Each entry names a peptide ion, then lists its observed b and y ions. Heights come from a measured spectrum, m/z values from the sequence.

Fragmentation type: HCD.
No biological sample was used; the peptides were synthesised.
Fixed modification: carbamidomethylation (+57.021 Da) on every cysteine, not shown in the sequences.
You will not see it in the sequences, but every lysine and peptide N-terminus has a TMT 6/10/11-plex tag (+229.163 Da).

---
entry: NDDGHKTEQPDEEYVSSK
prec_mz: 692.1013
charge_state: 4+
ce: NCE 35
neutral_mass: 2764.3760
peakList:
- {mz: 375.873, intensity: 1, ann: "b6^3+"}
- {mz: 376.276, intensity: 22, ann: "y1"}
- {mz: 384.677, intensity: 2, ann: "b5^2+"}
- {mz: 409.556, intensity: 4, ann: "b7^3+"}
- {mz: 452.570, intensity: 7, ann: "b8^3+"}
- {mz: 459.240, intensity: 7, ann: "b2"}
- {mz: 463.308, intensity: 28, ann: "y2"}
- {mz: 495.256, intensity: 23, ann: "b9^3+"}
- {mz: 550.340, intensity: 100, ann: "y3"}
- {mz: 563.306, intensity: 14, ann: "b6^2+"}
- {mz: 565.949, intensity: 16, ann: "b11^3+"}
- {mz: 574.267, intensity: 17, ann: "b3"}
- {mz: 608.964, intensity: 11, ann: "b12^3+"}
- {mz: 613.830, intensity: 4, ann: "b7^2+"}
- {mz: 631.289, intensity: 6, ann: "b4"}
- {mz: 649.408, intensity: 32, ann: "y4"}
- {mz: 651.978, intensity: 23, ann: "b13^3+"}
- {mz: 678.351, intensity: 30, ann: "b8^2+"}
- {mz: 706.332, intensity: 4, ann: "b14^3+"}
- {mz: 742.381, intensity: 49, ann: "b9^2+"}
- {mz: 768.347, intensity: 2, ann: "b5"}
- {mz: 812.472, intensity: 11, ann: "y5"}
- {mz: 848.421, intensity: 16, ann: "b11^2+"}
- {mz: 912.942, intensity: 11, ann: "b12^2+"}
- {mz: 941.514, intensity: 4, ann: "y6"}
- {mz: 977.463, intensity: 33, ann: "b13^2+"}
- {mz: 1058.995, intensity: 6, ann: "b14^2+"}
- {mz: 1070.557, intensity: 2, ann: "y7"}
- {mz: 1226.653, intensity: 6, ann: "b7"}
- {mz: 1282.636, intensity: 1, ann: "y9"}

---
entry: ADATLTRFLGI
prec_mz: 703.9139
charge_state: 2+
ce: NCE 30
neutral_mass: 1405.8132
peakList:
- {mz: 132.102, intensity: 3, ann: "y1"}
- {mz: 189.123, intensity: 7, ann: "y2"}
- {mz: 301.207, intensity: 26, ann: "b1"}
- {mz: 302.207, intensity: 8, ann: "y3"}
- {mz: 416.234, intensity: 100, ann: "b2"}
- {mz: 449.276, intensity: 4, ann: "y4"}
- {mz: 479.780, intensity: 47, ann: "b7^2+"}
- {mz: 487.271, intensity: 12, ann: "b3"}
- {mz: 553.314, intensity: 17, ann: "b8^2+"}
- {mz: 553.814, intensity: 7, ann: "y10^2+"}
- {mz: 588.319, intensity: 13, ann: "b4"}
- {mz: 605.377, intensity: 3, ann: "y5"}
- {mz: 609.856, intensity: 46, ann: "b9^2+"}
- {mz: 638.367, intensity: 23, ann: "b10^2+"}
- {mz: 701.403, intensity: 29, ann: "b5"}
- {mz: 706.425, intensity: 8, ann: "y6"}
- {mz: 802.451, intensity: 7, ann: "b6"}
- {mz: 819.509, intensity: 6, ann: "y7"}
- {mz: 920.556, intensity: 8, ann: "y8"}
- {mz: 991.594, intensity: 54, ann: "y9"}
- {mz: 1106.620, intensity: 15, ann: "y10"}

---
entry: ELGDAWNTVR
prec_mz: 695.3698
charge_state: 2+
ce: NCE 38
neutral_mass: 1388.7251
peakList:
- {mz: 175.119, intensity: 100, ann: "y1"}
- {mz: 274.187, intensity: 7, ann: "y2"}
- {mz: 359.213, intensity: 27, ann: "b1"}
- {mz: 375.235, intensity: 4, ann: "y3"}
- {mz: 529.318, intensity: 5, ann: "b3"}
- {mz: 644.345, intensity: 44, ann: "b4"}
- {mz: 675.357, intensity: 3, ann: "y5"}
- {mz: 715.382, intensity: 33, ann: "b5"}
- {mz: 746.394, intensity: 49, ann: "y6"}
- {mz: 861.421, intensity: 1, ann: "y7"}
- {mz: 901.462, intensity: 35, ann: "b6"}
- {mz: 918.443, intensity: 9, ann: "y8"}
- {mz: 1015.505, intensity: 9, ann: "b7"}
- {mz: 1031.527, intensity: 19, ann: "y9"}
- {mz: 1116.552, intensity: 3, ann: "b8"}
- {mz: 1215.621, intensity: 10, ann: "b9"}

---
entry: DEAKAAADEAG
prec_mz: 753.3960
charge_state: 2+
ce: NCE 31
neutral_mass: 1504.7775
peakList:
- {mz: 345.197, intensity: 12, ann: "b1"}
- {mz: 474.240, intensity: 8, ann: "b2"}
- {mz: 487.290, intensity: 11, ann: "b5^2+"}
- {mz: 522.808, intensity: 18, ann: "b6^2+"}
- {mz: 545.277, intensity: 3, ann: "b3"}
- {mz: 558.327, intensity: 17, ann: "b7^2+"}
- {mz: 615.840, intensity: 100, ann: "b8^2+"}
- {mz: 680.361, intensity: 61, ann: "b9^2+"}
- {mz: 715.880, intensity: 32, ann: "b10^2+"}
- {mz: 902.535, intensity: 2, ann: "b4"}
- {mz: 961.515, intensity: 3, ann: "y8"}
- {mz: 973.572, intensity: 1, ann: "b5"}
- {mz: 1032.552, intensity: 5, ann: "y9"}
- {mz: 1161.595, intensity: 3, ann: "y10"}

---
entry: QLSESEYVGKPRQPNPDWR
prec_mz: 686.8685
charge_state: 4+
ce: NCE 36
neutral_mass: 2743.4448
peakList:
- {mz: 175.119, intensity: 8, ann: "y1"}
- {mz: 344.164, intensity: 3, ann: "y5^2+"}
- {mz: 358.229, intensity: 5, ann: "b1"}
- {mz: 361.198, intensity: 63, ann: "y2"}
- {mz: 471.313, intensity: 3, ann: "b2"}
- {mz: 558.345, intensity: 2, ann: "b3"}
- {mz: 560.316, intensity: 1, ann: "y12^3+"}
- {mz: 573.278, intensity: 2, ann: "y4"}
- {mz: 611.681, intensity: 2, ann: "b12^3+"}
- {mz: 614.671, intensity: 3, ann: "y13^3+"}
- {mz: 654.367, intensity: 3, ann: "b13^3+"}
- {mz: 686.718, intensity: 19, ann: "b14^3+"}
- {mz: 687.387, intensity: 100, ann: "b4"}
- {mz: 724.732, intensity: 3, ann: "b15^3+"}
- {mz: 774.419, intensity: 4, ann: "b5"}
- {mz: 784.374, intensity: 3, ann: "y6"}
- {mz: 790.440, intensity: 9, ann: "b10^2+"}
- {mz: 795.425, intensity: 57, ann: "b17^3+"}
- {mz: 796.415, intensity: 15, ann: "y18^3+"}
- {mz: 839.971, intensity: 3, ann: "y12^2+"}
- {mz: 857.452, intensity: 3, ann: "b18^3+"}
- {mz: 903.462, intensity: 9, ann: "b6"}
- {mz: 912.432, intensity: 1, ann: "y7"}
- {mz: 921.502, intensity: 3, ann: "y13^2+"}
- {mz: 1029.540, intensity: 2, ann: "y15^2+"}
- {mz: 1066.525, intensity: 3, ann: "b7"}
- {mz: 1137.577, intensity: 2, ann: "y17^2+"}
- {mz: 1194.119, intensity: 2, ann: "y18^2+"}

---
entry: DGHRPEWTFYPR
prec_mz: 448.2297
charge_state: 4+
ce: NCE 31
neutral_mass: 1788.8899
peakList:
- {mz: 136.589, intensity: 3, ann: "y2^2+"}
- {mz: 175.119, intensity: 49, ann: "y1"}
- {mz: 218.121, intensity: 3, ann: "y3^2+"}
- {mz: 270.142, intensity: 2, ann: "b3^2+"}
- {mz: 272.172, intensity: 95, ann: "y2"}
- {mz: 291.655, intensity: 2, ann: "y4^2+"}
- {mz: 307.830, intensity: 6, ann: "b6^3+"}
- {mz: 345.197, intensity: 15, ann: "b1"}
- {mz: 348.193, intensity: 17, ann: "b4^2+"}
- {mz: 369.856, intensity: 13, ann: "b7^3+"}
- {mz: 396.719, intensity: 4, ann: "b5^2+"}
- {mz: 402.219, intensity: 4, ann: "b2"}
- {mz: 403.539, intensity: 5, ann: "b8^3+"}
- {mz: 435.235, intensity: 84, ann: "y3"}
- {mz: 461.241, intensity: 100, ann: "b6^2+"}
- {mz: 539.278, intensity: 3, ann: "b3"}
- {mz: 554.280, intensity: 50, ann: "b7^2+"}
- {mz: 582.303, intensity: 97, ann: "y4"}
- {mz: 604.804, intensity: 62, ann: "b8^2+"}
- {mz: 626.317, intensity: 2, ann: "y9^2+"}
- {mz: 678.338, intensity: 34, ann: "b9^2+"}
- {mz: 683.351, intensity: 19, ann: "y5"}
- {mz: 695.379, intensity: 3, ann: "b4"}
- {mz: 921.474, intensity: 1, ann: "b6"}
- {mz: 1208.601, intensity: 1, ann: "b8"}